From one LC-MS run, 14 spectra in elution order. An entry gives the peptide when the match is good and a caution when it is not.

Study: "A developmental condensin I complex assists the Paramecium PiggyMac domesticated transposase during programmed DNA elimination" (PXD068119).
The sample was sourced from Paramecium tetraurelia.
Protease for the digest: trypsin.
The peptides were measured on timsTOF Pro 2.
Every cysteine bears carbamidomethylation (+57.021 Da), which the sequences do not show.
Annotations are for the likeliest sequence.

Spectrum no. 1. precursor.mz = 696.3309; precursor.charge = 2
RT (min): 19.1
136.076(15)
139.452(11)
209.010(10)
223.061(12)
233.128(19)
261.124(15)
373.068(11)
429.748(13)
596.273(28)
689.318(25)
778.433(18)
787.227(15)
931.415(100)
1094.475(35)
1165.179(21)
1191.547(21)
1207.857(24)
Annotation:
| m/z | ion |
|---|---|
| 931.415 | y8 |
| 1094.475 | y9 |
| 596.273 | y10^2 |
| 689.318 | y6 |
| 1191.547 | y10 |
| 233.128 | int PY-CO |
| 136.076 | imm(Y) |
| 261.124 | int PY |
Proposed peptide: ISPYNQGEQAER, 90%
Explained intensity: 66% | Stretches of unproven order: I1-S2, N5-Q6, G7-R12

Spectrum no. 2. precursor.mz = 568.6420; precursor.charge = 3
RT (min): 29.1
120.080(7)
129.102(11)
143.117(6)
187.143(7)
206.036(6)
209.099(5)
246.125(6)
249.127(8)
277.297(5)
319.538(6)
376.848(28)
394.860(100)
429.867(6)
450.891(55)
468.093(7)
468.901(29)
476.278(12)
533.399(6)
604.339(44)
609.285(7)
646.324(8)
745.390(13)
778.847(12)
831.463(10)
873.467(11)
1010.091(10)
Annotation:
| m/z | ion |
|---|---|
| 604.339 | y5 |
| 745.390 | b6 |
| 476.278 | y4 |
| 873.467 | b7 |
| 831.463 | y7 |
| 646.324 | b5 |
Proposed peptide: KLQM[Oxidation]EVQQVQTISR, 90%
Explained intensity: 23% | Stretches of unproven order: K1-E5, Q8-V9, T11-R14

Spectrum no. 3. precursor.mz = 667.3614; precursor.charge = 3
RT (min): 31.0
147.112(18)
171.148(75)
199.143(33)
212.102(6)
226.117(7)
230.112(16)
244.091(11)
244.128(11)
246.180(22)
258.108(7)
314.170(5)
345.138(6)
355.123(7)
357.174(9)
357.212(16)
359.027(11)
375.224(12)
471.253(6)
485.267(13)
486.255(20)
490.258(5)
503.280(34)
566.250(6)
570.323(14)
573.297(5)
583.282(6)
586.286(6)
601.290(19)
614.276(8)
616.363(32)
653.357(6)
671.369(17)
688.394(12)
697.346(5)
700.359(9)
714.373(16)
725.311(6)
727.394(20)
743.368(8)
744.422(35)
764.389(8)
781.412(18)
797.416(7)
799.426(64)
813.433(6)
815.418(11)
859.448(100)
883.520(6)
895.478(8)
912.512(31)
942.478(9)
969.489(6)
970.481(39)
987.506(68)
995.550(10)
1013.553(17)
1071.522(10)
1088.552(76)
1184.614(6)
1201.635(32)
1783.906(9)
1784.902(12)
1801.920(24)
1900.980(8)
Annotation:
| m/z | ion |
|---|---|
| 859.448 | y7 |
| 1088.552 | y9 |
| 171.148 | a2 |
| 987.506 | y8 |
| 799.426 | b7 |
| 970.481 | y8-NH3 |
| 744.422 | y6 |
| 503.280 | y4 |
| 199.143 | b2 |
| 616.363 | y5 |
| 1201.635 | y10 |
| 912.512 | b8 |
| 1801.920 | y15 |
| 246.180 | y2 |
| 486.255 | y4-NH3 |
| 727.394 | y6-NH3 |
| 781.412 | b7-H2O |
| 147.112 | y1 |
| 1013.553 | b9 |
| 671.369 | b6 |
| 357.212 | y3-H2O |
| 230.112 | int QT |
| 570.323 | b5 |
| 485.267 | y4-H2O |
| 375.224 | y3 |
| 1784.902 | y15-NH3 |
| 244.091 | int QD |
| 244.128 | int DK |
| 1071.522 | y9-NH3 |
| 995.550 | b9-H2O |
| 1783.906 | y15-H2O |
| 942.478 | y16-NH3^2 |
| 357.174 | int DQI |
| 1900.980 | y16 |
| 895.478 | b8-NH3 |
| 258.108 | int QE |
| 969.489 | y8-H2O |
| 1184.614 | y10-NH3 |
| 345.138 | int TQD |
| 653.357 | b6-H2O |
| 471.253 | int VDKQ |
| 212.102 | int QT-H2O |
| 314.170 | b3 |
Proposed peptide: VVDKQTQLTQDQIQEVK, 99%
Explained intensity: 85% | Stretches of unproven order: K4-Q5

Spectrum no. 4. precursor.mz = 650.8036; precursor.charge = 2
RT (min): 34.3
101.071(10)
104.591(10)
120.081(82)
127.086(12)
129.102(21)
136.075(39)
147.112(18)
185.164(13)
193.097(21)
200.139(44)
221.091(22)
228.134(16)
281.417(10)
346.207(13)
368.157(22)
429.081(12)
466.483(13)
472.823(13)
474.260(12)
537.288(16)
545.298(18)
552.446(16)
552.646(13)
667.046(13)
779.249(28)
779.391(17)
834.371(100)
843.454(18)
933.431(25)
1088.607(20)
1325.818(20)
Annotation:
| m/z | ion |
|---|---|
| 834.371 | y8 |
| 120.081 | imm(F) |
| 136.075 | imm(Y) |
| 933.431 | y9 |
| 221.091 | b2 |
| 368.157 | b3 |
| 129.102 | y1-H2O |
| 193.097 | a2 |
| 147.112 | y1 |
| 545.298 | y6 |
| 346.207 | y3 |
| 474.260 | y5 |
| 101.071 | imm(Q) |
Proposed peptide: GYFVCEAGAAQK, 99%
Explained intensity: 57% | Stretches of unproven order: G1-Y2, C5-E6, G8-A9, A10-Q11

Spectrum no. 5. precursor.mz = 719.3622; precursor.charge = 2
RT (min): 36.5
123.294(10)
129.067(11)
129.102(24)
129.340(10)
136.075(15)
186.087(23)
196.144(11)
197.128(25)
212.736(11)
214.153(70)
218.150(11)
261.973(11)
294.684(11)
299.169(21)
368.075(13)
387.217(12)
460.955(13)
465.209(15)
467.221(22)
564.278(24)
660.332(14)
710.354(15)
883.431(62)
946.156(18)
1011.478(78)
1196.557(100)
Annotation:
| m/z | ion |
|---|---|
| 1196.557 | y12 |
| 1011.478 | y10 |
| 214.153 | a2 |
| 883.431 | y8 |
| 564.278 | y5 |
| 129.102 | y1-H2O |
| 186.087 | int GQ |
| 467.221 | b5-NH3 |
| 299.169 | b3 |
| 136.075 | imm(Y) |
| 710.354 | prec-H2O^2 |
| 465.209 | y4 |
| 218.150 | y2 |
| 129.067 | int GA |
Proposed peptide: QIGQGAYGVVCSAK, 99%
Explained intensity: 75% | Stretches of unproven order: Q1-I2, G5-A6, Y7-V9, C11-S12, A13-K14

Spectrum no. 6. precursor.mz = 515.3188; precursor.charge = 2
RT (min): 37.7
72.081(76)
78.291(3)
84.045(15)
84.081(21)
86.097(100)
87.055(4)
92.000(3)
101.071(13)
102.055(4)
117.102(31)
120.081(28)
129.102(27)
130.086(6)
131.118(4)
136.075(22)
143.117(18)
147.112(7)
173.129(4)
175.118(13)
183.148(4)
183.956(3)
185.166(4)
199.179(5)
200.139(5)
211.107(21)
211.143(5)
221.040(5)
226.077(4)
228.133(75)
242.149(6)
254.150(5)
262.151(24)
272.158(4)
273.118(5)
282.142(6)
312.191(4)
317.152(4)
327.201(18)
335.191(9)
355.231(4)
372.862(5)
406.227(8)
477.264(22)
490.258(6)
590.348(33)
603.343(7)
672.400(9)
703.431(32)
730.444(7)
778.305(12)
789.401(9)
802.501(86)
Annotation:
| m/z | ion |
|---|---|
| 86.097 | imm(L/I) |
| 802.501 | y8 |
| 72.081 | imm(V) |
| 228.133 | b2 |
| 590.348 | y6 |
| 703.431 | y7 |
| 129.102 | y1-H2O |
| 477.264 | y5 |
| 211.107 | b2-NH3 |
| 84.081 | imm(K-NH3) |
| 327.201 | b3 |
| 84.045 | imm(Q-NH3) |
| 101.071 | imm(Q) |
| 335.191 | y3 |
| 406.227 | y4 |
| 147.112 | y1 |
| 130.086 | y1-NH3 |
| 200.139 | a2 |
Proposed peptide: VQVLLAASTK, 99%
Explained intensity: 67% | Stretches of unproven order: V1-Q2, S8-T9

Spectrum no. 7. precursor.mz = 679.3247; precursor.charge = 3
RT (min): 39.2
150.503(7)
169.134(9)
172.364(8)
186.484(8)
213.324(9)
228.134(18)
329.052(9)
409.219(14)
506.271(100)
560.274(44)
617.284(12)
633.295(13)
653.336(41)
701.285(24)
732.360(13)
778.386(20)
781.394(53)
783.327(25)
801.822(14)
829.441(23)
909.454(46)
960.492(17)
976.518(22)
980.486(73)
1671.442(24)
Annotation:
| m/z | ion |
|---|---|
| 506.271 | y4 |
| 980.486 | y8 |
| 781.394 | y6 |
| 909.454 | y7 |
| 653.336 | y5 |
| 783.327 | b7-NH3 |
| 701.285 | b6 |
| 228.134 | int VQ |
| 409.219 | y3 |
Proposed peptide: QNDTQNVQQAQQFPAYR, 90%
Explained intensity: 61% | Stretches of unproven order: Q1-N6, V7-Q9, A15-R17

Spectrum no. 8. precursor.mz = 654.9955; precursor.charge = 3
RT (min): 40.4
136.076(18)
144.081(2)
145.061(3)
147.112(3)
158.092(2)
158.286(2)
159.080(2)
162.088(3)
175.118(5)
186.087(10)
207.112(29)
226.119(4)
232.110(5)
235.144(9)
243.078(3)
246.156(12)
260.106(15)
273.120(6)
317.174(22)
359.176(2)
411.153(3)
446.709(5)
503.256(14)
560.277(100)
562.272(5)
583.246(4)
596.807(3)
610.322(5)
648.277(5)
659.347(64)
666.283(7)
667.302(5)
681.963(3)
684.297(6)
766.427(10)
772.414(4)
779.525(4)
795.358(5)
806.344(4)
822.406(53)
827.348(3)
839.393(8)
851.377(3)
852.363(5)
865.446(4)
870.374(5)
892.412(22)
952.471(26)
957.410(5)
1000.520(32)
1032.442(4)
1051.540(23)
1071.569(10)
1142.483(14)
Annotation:
| m/z | ion |
|---|---|
| 1000.520 | b9 |
| 207.112 | a2 |
| 892.412 | y7 |
| 136.076 | imm(Y) |
| 1071.569 | b10 |
| 446.709 | y7^2 |
| 667.302 | y5 |
| 562.272 | b5 |
| 795.358 | y6 |
| 772.414 | b7 |
| 147.112 | y1 |
Proposed peptide: SFNGRPILDAPQQYNDK, 90%
Explained intensity: 22% | Stretches of unproven order: S1-R5, P6-I7, L8-D9, Q13-D16

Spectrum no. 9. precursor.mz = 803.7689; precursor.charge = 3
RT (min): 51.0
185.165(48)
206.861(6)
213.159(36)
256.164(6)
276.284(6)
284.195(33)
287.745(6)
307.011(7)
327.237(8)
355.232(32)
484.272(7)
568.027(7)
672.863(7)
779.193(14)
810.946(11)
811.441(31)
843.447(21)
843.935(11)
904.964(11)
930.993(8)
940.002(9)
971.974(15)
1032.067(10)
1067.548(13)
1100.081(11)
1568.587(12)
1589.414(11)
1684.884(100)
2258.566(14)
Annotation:
| m/z | ion |
|---|---|
| 1684.884 | y15 |
| 185.165 | a2 |
| 213.159 | b2 |
| 284.195 | b3 |
| 355.232 | b4 |
| 327.237 | a4 |
| 256.164 | int IAA |
Proposed peptide: VIAAIEQPQDVM[Oxidation]VVSSRPIGQR, 60%

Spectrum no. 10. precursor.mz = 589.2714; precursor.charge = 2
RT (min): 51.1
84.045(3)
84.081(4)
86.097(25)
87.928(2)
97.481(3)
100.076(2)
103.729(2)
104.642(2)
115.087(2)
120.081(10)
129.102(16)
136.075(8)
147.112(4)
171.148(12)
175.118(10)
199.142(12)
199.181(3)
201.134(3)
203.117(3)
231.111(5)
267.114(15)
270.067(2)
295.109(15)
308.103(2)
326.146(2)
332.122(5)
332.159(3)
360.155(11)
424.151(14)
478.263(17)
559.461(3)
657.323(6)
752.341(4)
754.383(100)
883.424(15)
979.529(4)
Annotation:
| m/z | ion |
|---|---|
| 754.383 | y6 |
| 267.114 | a2 |
| 883.424 | y7 |
| 295.109 | b2 |
| 424.151 | b3 |
| 360.155 | b3-CH4SO |
| 175.118 | y1 |
| 120.081 | imm(F) |
| 136.075 | imm(Y) |
| 231.111 | b2-CH4SO |
| 84.045 | imm(E-H2O) |
Proposed peptide: M[Oxidation]FEPYTAFR, 98%
Explained intensity: 59% | Stretches of unproven order: M1-F2, P4-F8

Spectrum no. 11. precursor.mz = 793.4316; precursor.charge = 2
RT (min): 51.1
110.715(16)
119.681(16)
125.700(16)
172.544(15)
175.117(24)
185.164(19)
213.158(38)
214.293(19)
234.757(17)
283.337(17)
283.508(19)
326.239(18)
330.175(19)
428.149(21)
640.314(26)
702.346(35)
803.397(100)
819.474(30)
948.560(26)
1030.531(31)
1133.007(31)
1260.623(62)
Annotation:
| m/z | ion |
|---|---|
| 803.397 | y7 |
| 1260.623 | y11 |
| 213.158 | b2 |
| 702.346 | y6 |
| 1030.531 | y9 |
| 175.117 | y1 |
| 185.164 | a2 |
| 326.239 | b3 |
Proposed peptide: VLLTENLTANDVQR, 90%
Explained intensity: 53% | Stretches of unproven order: V1-L2, T4-E5, N6-L7, A9-Q13

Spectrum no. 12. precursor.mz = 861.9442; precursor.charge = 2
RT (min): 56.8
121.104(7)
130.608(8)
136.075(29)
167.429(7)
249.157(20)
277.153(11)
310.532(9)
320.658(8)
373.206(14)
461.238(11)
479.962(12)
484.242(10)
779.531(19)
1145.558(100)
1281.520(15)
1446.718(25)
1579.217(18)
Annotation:
| m/z | ion |
|---|---|
| 1145.558 | y10 |
| 136.075 | imm(Y) |
| 1446.718 | y13 |
| 249.157 | a2 |
| 373.206 | y3 |
| 461.238 | b4-H2O |
| 277.153 | b2 |
| 484.242 | y4-H2O |
Proposed peptide: YLTTVSTNLIDEPEK, 60%

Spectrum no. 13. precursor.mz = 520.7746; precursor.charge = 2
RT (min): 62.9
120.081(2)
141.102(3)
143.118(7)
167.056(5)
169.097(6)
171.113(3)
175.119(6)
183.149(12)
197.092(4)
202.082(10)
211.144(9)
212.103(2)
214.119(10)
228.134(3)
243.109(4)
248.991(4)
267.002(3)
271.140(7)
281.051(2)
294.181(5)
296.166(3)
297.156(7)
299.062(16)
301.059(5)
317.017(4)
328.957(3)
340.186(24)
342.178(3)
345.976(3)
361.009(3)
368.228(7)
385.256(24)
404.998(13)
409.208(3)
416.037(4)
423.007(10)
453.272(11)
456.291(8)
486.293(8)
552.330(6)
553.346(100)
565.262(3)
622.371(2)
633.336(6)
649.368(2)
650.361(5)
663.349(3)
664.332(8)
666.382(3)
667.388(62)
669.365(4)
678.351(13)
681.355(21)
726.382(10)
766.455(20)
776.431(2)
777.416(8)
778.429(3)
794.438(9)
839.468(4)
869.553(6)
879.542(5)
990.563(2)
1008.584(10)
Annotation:
| m/z | ion |
|---|---|
| 726.382 | y6 |
| 202.082 | b2 |
| 297.156 | b3-H2O |
| 294.181 | y2 |
| 669.365 | y5 |
| 839.468 | y7 |
| 409.208 | y3 |
| 120.081 | imm(F) |
Proposed peptide: SNLGFIDFK, 75%
Probable co-eluting peptide: VNGAPIELVNPAPLR (3+), giving y1 175.119, b2 214.119, b3 271.140, b4 342.178, y3 385.256, y4 456.291, y5 553.346, y6 667.388, b7 681.355, y7 766.455, b8 794.438, y8 879.542, y9 1008.584

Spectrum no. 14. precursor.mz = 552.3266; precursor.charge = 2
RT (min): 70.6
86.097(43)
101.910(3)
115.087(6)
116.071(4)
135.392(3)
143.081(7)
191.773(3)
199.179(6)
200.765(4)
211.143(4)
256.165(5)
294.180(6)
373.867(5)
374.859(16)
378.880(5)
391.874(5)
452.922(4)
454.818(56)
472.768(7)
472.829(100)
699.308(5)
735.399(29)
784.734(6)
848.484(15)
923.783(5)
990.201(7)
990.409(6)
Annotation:
| m/z | ion |
|---|---|
| 86.097 | imm(L/I) |
| 735.399 | y6 |
| 848.484 | y7 |
| 143.081 | b2 |
| 115.087 | a2 |
| 294.180 | y2 |
| 256.165 | b3 |
Proposed peptide: AALLDNVLFK, 90%
Explained intensity: 30% | Stretches of unproven order: D5-L8, F9-K10